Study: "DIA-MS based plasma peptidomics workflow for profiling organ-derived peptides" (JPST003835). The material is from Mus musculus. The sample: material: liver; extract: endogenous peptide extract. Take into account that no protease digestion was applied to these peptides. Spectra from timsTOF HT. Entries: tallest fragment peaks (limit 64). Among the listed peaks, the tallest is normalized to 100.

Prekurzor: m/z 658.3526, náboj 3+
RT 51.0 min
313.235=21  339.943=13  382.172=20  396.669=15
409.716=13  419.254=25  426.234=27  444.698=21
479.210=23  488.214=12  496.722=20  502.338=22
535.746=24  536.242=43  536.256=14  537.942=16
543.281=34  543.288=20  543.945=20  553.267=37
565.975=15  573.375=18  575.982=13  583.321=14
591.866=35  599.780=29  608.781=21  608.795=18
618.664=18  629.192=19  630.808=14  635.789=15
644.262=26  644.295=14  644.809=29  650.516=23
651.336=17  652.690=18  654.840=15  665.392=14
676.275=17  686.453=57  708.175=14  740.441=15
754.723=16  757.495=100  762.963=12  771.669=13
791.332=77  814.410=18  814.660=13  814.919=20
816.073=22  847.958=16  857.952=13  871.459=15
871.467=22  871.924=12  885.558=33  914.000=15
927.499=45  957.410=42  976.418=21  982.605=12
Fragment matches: 502.34 [y_4], 573.38 [y_5], 686.45 [y_6], 757.50 [y_7], 885.56 [y_8], 591.87 [y_11 2+], 665.39 [y_12 2+], 644.26 [b_6], 791.33 [b_7], 444.70 [b_8 2+], 488.21 [b_9 2+], 608.78 [b_11 2+], 644.30 [b_12 2+], 814.41 [b_15 2+], 927.50 [b_17 2+], 957.41 [b_9-H2O], 479.21 [b_9-H2O 2+], 535.75 [b_10-H2O 2+], 536.24 [b_10-NH3 2+], 599.78 [b_11-H2O 2+], 635.79 [b_12-NH3 2+], 652.69 [parent-NH3 3+], 426.23 [int(PSLQ)], 814.92 [b_15 2+ 13C]
Peptide matches:
  AARDDDFPSLQAIARIIT [99%]
Elemental formula: C86H141N25O28; Calculated mass: 1972.0378 Da; Mass error: -0.9 ppm; Matched intensity: 52%; Cleavages seen: 11 of 17; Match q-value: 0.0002; Protein match: E3 ubiquitin-protein ligase ZNF598 (Znf598, Q80YR4); Order taken from the database: A1-D6